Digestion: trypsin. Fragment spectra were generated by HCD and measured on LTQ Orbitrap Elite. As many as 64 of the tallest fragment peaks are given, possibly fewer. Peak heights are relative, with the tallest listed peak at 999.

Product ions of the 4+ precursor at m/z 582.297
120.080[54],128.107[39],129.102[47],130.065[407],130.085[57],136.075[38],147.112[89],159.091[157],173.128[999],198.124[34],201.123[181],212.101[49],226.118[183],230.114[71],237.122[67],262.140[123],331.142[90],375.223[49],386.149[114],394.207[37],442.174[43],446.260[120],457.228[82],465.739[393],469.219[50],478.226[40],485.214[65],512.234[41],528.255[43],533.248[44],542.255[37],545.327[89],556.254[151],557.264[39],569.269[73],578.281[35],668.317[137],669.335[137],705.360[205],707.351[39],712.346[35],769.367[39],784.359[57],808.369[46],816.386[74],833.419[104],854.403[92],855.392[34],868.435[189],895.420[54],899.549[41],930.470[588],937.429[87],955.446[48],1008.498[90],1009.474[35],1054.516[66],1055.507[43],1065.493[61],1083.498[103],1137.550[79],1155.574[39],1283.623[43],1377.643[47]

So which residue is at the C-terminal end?
K, lysine.

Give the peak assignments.
147.112 (y1 +K); 262.140 (y2 +D); 375.223 (y3 +I); 446.260 (y4 +A); 545.327 (y5 +V); 705.360 (y6 +C(+57.02)); 833.419 (y7 +Q); 930.470 (y8 +P); 465.739 (y8^2); 201.123 (b2 +SI); 712.346 (b6); 769.367 (b7 +G); 868.435 (b8 +V); 1054.516 (b9 +W); 578.281 (b10^2 +T); 1283.623 (b11 +Q); 129.102 (y1-H2O); 130.085 (y1-NH3); 816.386 (y7-NH3); 457.228 (y8-NH3^2); 1137.550 (b10-H2O); 173.128 (a2); 198.124 (int. PQ-CO); 212.101 (int. TQ-H2O); 226.118 (int. PQ); 230.114 (int. TQ); 331.142 (int. C(+57.02)VA); 386.149 (int. PQC(+57.02)); 485.214 (int. PQC(+57.02)V); 556.254 (int. PQC(+57.02)VA); 669.335 (int. PQC(+57.02)VAI); 159.091 (imm(W))

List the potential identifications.
1. SITC(+57.02)IHGVWTQLPQC(+57.02)VAIDK (prob. 99%)